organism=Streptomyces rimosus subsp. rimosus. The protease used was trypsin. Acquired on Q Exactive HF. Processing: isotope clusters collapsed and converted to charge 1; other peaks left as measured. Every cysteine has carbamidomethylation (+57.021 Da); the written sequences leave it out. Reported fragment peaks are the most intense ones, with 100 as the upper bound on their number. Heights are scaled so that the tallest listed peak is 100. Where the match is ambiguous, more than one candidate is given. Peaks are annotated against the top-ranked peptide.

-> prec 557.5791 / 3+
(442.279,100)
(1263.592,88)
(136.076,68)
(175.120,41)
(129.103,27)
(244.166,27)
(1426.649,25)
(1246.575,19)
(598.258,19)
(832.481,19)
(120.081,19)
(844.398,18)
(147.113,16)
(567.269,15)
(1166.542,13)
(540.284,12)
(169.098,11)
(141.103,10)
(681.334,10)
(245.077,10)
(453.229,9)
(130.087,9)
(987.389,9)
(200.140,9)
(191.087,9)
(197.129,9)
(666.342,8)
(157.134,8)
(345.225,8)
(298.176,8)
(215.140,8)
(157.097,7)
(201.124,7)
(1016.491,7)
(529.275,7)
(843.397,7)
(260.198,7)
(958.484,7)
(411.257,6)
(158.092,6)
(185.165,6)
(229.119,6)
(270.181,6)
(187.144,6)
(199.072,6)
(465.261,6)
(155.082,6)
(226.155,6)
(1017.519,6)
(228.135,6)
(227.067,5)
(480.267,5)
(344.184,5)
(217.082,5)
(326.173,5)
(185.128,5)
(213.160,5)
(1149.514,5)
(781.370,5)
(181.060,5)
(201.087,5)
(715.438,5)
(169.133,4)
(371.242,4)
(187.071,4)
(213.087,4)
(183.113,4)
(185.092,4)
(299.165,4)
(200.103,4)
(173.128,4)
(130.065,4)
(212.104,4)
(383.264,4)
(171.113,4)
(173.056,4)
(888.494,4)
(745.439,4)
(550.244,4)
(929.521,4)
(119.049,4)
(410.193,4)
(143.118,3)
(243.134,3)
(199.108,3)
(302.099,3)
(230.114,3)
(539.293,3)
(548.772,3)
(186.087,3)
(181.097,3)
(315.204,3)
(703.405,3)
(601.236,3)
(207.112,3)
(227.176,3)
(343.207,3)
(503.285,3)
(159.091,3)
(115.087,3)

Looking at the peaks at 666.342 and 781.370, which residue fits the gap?
Gap: 115.028 | Match: aspartate (D) | Residue mass: 115.027

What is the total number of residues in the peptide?
13 amino acid residues.

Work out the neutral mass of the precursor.
1669.715 Da, i.e. (m/z − 1.00728) × 3.

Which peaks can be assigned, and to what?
{"175.120": "y1 +R", "453.229": "y3 +FM", "567.269": "y4 +N", "666.342": "y5 +V", "781.370": "y6 +D", "1166.542": "y9 +NRD", "1263.592": "y10 +P", "1426.649": "y11 +Y", "245.077": "b2 +ED", "158.092": "y1-NH3", "550.244": "y4-NH3", "1149.514": "y9-NH3", "1246.575": "y10-NH3", "227.067": "b2-H2O", "987.389": "b8-H2O", "217.082": "a2", "598.258": "internal PNRDD", "120.081": "imm. F", "136.076": "imm. Y"}

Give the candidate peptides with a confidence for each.
EDYPNRDDVNFMR (prob. 0.99)